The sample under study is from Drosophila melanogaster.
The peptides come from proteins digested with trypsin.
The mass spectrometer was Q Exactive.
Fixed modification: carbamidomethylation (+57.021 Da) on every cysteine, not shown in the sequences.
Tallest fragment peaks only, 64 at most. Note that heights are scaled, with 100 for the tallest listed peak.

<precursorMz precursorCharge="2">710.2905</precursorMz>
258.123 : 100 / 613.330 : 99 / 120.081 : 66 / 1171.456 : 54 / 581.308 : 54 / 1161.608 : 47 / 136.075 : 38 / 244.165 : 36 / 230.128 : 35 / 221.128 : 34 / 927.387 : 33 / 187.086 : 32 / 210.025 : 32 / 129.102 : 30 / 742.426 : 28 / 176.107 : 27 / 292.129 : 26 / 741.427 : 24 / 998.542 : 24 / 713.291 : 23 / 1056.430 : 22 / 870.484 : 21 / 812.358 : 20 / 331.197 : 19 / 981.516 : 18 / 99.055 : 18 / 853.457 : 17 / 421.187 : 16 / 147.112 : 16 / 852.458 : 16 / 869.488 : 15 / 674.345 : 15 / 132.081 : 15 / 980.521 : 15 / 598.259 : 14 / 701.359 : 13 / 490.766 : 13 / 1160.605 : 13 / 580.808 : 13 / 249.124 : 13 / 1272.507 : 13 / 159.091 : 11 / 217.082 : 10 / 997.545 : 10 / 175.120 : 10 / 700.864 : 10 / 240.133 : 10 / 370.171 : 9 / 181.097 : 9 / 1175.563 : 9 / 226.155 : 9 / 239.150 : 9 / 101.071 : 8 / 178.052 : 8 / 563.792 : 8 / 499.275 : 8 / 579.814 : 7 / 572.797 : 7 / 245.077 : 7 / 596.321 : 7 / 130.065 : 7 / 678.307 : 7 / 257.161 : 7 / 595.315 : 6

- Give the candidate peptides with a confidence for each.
  FTDEDVDEMYR
Confidence: 99%

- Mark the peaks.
  120.081 immonium F | 1171.456 y9 | 136.075 immonium Y | 221.128 a2 | 927.387 y7 | 713.291 y5 | 1056.430 y8 | 812.358 y6 | 598.259 y4 | 249.124 b2 | 1272.507 y10 | 175.120 y1

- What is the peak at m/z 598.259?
  Ion: y4. m/z: 598.259. Corresponds to the last 4 residues (EMYR), charge 1+.

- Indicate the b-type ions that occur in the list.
  b2.